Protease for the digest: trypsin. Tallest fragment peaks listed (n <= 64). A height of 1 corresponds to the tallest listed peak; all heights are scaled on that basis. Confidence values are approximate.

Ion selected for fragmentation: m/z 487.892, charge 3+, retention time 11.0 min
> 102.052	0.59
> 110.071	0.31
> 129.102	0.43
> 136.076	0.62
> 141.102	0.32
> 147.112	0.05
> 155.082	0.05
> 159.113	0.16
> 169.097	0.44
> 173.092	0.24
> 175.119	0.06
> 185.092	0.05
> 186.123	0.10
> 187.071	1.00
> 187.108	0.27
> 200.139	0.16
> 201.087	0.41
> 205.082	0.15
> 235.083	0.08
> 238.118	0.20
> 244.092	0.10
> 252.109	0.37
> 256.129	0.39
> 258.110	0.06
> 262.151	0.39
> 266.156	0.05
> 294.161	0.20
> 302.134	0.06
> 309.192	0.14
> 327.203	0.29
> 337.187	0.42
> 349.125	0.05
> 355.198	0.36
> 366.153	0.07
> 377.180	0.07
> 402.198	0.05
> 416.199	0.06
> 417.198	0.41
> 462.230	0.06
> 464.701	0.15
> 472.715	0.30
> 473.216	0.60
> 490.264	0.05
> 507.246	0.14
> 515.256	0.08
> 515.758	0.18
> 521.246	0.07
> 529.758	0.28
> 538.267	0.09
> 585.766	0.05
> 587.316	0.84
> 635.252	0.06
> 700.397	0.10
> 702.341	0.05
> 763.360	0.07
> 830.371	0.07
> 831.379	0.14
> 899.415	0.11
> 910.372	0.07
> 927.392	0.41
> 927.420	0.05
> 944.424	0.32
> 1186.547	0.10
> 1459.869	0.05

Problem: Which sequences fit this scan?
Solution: HKSNAYENIEAEG, very high, 98%

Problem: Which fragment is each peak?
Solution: {"imm(H)": 110.071, "imm(Y)": 136.076, "y2-H2O": 187.071, "y2": 205.082, "y3-H2O": 258.110, "b2": 266.156, "b8++": 472.715, "b5-NH3": 521.246, "b5": 538.267, "b7": 830.371, "b8-NH3": 927.392, "b8": 944.424, "b10": 1186.547}
Likely co-fragmented peptide: NHNPDGKLPLDSR [z=3] - y1 175.119, b2 252.109, y2 262.151, b3 366.153, y3 377.180, y4 490.264, y5 587.316, b6 635.252, y6 700.397